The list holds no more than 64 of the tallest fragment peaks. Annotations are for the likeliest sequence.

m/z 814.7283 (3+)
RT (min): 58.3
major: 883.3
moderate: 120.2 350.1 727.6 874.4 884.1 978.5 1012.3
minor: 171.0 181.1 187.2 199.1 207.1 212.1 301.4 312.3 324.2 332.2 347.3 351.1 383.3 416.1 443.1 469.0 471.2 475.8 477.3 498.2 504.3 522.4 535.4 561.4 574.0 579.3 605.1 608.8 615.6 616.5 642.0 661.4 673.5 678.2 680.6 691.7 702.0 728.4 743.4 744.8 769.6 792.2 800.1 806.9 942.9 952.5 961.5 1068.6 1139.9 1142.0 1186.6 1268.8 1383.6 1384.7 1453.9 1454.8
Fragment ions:
| m/z | ion |
|---|---|
| 347.3 | y3 |
| 535.4 | y5 |
| 769.6 | y7 |
| 1068.6 | y10 |
| 727.6 | y15(2+) |
| 350.1 | b3 |
| 522.4 | b5 |
| 678.2 | b7 |
| 744.8 | b16(2+) |
| 332.2 | b3-H2O |
| 504.3 | b5-H2O |
| 207.1 | a2 |
| 874.4 | y18-H2O(2+) or y18-NH3(2+) |
| 883.3 | y8 or y18(2+) |
| 120.2 | Imm-F |
Call: FSDATGVPTIADGAANANPHGMSLK
Certainty: 99%
Calculated monoisotopic mass: 2441.1645 Da | Mass error: -0.6 ppm | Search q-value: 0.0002 | Neutral mass: 2441.163 Da | Residues the ladder does not order: F1-D3, A4-T5, G6-V7, P8-I10, A11-A15, A17-N18, P19-H20, G21-M22, S23-K25

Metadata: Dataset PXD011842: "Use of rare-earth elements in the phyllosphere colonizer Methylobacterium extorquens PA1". Taxonomy: Methylorubrum extorquens PA1. Recorded for this sample: strain: PA1; material: bacterial cells. Cleavage enzyme: trypsin. Data were collected with HCD fragmentation on Orbitrap Fusion. Fragment tolerance: 0.5 m/z.